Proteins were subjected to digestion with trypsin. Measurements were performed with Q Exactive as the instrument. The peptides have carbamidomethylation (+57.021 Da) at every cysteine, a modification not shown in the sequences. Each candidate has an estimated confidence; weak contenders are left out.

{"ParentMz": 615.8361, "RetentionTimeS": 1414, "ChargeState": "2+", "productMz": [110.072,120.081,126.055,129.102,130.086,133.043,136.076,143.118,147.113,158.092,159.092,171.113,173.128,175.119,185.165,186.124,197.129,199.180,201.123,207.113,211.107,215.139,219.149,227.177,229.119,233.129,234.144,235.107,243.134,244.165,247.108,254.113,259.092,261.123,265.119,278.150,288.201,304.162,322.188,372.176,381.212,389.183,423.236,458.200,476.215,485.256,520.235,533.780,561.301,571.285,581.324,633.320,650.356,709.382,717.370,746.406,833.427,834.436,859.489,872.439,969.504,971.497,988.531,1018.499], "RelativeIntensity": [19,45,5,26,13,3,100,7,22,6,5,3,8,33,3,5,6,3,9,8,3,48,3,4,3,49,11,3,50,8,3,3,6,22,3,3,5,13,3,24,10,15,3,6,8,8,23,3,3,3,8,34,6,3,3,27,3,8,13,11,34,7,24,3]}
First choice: IEELLLSEER
Confidence: about even
Other possibilities: IEELLISEER [about even]
Neutral mass: 1229.658 Da
Matched peaks for the leading candidate: 158.092 y1-NH3+, 175.119 y1+, 215.139 a2+, 243.134 b2+, 304.162 y2+, 372.176 b3+, 485.256 b4+, 520.235 y4+, 633.320 y5+, 746.406 y6+, 859.489 y7+, 971.497 y8-NH3+, 988.531 y8+